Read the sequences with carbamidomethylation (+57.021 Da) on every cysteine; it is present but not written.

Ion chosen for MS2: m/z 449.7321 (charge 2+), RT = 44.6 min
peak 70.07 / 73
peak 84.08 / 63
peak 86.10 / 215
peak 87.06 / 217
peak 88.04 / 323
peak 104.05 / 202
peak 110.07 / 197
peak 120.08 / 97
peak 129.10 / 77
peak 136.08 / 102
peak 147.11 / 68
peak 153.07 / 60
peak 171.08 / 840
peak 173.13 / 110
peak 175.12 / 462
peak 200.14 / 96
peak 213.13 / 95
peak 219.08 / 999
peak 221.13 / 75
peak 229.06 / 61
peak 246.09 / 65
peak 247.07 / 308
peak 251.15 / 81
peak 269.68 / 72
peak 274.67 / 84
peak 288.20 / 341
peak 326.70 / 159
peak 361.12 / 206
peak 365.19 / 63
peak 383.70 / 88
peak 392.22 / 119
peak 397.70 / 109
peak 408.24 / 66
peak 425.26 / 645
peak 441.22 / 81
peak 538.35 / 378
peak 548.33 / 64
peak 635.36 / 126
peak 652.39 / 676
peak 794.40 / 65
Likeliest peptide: DMNLHIR (0.99)
PTMs: none
Calculated monoisotopic mass: 897.4491 Da
Share of listed intensity explained: 75%
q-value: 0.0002
Organism: Segatella baroniae
Observed mass: 897.450 Da
Order taken from the database: none
Fragment annotation:
mz,ion
86.10,imm(L/I)
87.06,imm(N)
88.04,a(1)
104.05,imm(M)
110.07,imm(H)
175.12,y(1)
219.08,a(2)
229.06,b(2)-18
246.09,int(MN)
247.07,b(2)
251.15,int(LH)
269.68,y(4)^2+
288.20,y(2)
326.70,y(5)^2+
361.12,b(3)
365.19,int(NLH)
383.70,y(6)-17^2+
392.22,y(6)^2+
408.24,y(3)-17
425.26,y(3)
441.22,parent-17^2+
538.35,y(4)
635.36,y(5)-17
652.39,y(5)

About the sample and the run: This one is from Segatella baroniae B14. Protease used: trypsin. Recorded with HCD fragmentation (instrument: Q Exactive HF).